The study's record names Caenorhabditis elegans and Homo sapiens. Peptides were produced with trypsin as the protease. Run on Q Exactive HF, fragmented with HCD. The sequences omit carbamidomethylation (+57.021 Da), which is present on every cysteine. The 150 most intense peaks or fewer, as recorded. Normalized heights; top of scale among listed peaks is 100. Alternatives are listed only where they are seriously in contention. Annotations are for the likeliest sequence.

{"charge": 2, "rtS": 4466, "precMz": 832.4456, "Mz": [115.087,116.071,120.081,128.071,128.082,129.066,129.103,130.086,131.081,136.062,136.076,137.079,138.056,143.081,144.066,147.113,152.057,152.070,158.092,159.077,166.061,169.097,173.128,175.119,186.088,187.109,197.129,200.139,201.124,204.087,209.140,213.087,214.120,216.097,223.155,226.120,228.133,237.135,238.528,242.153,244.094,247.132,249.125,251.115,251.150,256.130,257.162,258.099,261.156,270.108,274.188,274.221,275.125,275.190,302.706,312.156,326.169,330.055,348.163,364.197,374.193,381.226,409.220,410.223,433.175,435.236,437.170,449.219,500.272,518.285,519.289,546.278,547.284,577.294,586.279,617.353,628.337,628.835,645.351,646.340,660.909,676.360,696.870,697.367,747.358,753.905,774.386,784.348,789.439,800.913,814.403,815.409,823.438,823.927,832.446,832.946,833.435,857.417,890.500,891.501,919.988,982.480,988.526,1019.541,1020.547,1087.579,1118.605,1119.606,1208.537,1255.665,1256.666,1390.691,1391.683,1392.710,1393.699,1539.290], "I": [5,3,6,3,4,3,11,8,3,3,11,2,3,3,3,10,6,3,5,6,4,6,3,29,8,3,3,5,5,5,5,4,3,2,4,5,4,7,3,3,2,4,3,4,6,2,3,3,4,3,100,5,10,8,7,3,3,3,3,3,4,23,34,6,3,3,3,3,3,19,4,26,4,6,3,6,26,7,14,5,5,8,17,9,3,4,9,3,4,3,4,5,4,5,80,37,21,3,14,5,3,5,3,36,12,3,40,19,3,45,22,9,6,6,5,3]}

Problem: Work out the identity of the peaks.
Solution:
  131.081 a2
  158.092 y1-NH3
  159.077 b2
  169.097 int VS-H2O
  175.119 y1
  187.109 int VS
  209.140 int HV-CO
  223.155 int LH-CO
  237.135 int HV
  247.132 int HH-CO
  251.150 int LH
  257.162 y2-NH3
  274.188 y2
  275.125 int HH
  275.190 y2 13C
  374.193 int HHV
  381.226 a4
  409.220 b4
  410.223 b4 13C
  518.285 a5
  519.289 a5 13C
  546.278 b5
  547.284 b5 13C
  577.294 y5
  617.353 a6
  628.337 y11++
  628.835 y11++ 13C
  645.351 b6
  676.360 y6
  696.870 y12++
  697.367 y12++ 13C
  774.386 b7
  789.439 y7
  823.438 prec-H2O++
  823.927 prec-NH3++
  832.446 prec++
  832.946 prec++ 13C
  857.417 b8-H2O
  890.500 y8
  891.501 y8 13C
  988.526 b9
  1019.541 y9
  1020.547 y9 13C
  1087.579 b10
  1118.605 y10
  1119.606 y10 13C
  1255.665 y11
  1256.666 y11 13C
  1390.691 b13
  1391.683 b13 13C
  1392.710 y12

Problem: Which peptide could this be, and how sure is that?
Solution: SALHHVETIVSTDVR, 99%

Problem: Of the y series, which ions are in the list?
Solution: y1, y2, y5, y6, y7, y8, y9, y10, y11 and y12.

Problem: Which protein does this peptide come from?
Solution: Thymosin beta (tth-1, O17389, Caenorhabditis elegans), residues 132 to 146.